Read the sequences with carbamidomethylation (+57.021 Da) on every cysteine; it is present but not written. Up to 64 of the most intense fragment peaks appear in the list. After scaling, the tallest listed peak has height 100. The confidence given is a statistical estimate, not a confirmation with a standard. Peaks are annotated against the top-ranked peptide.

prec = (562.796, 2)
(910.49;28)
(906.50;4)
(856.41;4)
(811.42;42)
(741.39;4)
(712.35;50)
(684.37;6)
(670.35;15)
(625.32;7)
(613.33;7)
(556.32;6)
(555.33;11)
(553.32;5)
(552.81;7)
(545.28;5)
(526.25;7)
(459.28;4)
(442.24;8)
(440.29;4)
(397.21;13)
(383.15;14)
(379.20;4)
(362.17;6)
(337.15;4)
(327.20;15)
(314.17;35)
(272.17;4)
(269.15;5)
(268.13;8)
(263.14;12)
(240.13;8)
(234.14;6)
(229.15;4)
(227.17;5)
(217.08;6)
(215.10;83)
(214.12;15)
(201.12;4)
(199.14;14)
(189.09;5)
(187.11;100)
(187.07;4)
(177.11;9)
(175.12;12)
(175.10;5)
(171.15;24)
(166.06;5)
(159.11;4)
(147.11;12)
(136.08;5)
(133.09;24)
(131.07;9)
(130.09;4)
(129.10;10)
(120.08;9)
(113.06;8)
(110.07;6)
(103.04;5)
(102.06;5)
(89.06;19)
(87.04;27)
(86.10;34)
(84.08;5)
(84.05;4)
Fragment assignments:
- imm(E-H2O), 84.05
- imm(K-NH3), 84.08
- imm(E), 102.06
- y(1)-H2O+, 129.10
- y(1)-NH3+, 130.09
- imm(Y), 136.08
- y(1)+, 147.11
- int(VV-CO), 171.15
- a(2)+, 187.11
- int(VV), 199.14
- b(2)+, 215.10
- y(2)+, 234.14
- b(3)+, 314.17
- y(3)-H2O+, 379.20
- y(3)+, 397.21
- y(4)+, 526.25
- y(5)+, 625.32
- y(6)+, 712.35
- y(7)+, 811.42
- y(8)+, 910.49
Best hit: DVVVSVEYSK
Estimated confidence: 99%
Could also be: none
Modifications: none
Theoretical neutral mass: 1123.5761 Da
Bond coverage: 8 of 9
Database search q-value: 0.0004
Protein: Solute carrier family 12 member 2 (SLC12A2, P55011)
Residues: 949-958
Organism: Homo sapiens
Observed mass: 1123.577 Da
Order taken from the database: D1-V2

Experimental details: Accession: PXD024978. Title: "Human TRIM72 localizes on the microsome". In terms of species, the sample is from Homo sapiens. Experimental condition: strain: HEK293T; material: TRIM72-bound microvesicle fraction (size exclusion chromatography); genotype: overexpression of 2xStrep-tagged human TRIM72; time: 48 h after transfection; extract: streptactin affinity purification and size exclusion fraction, FASP digest. Digestion protease: trypsin. Spectra were recorded on Q Exactive using HCD fragmentation.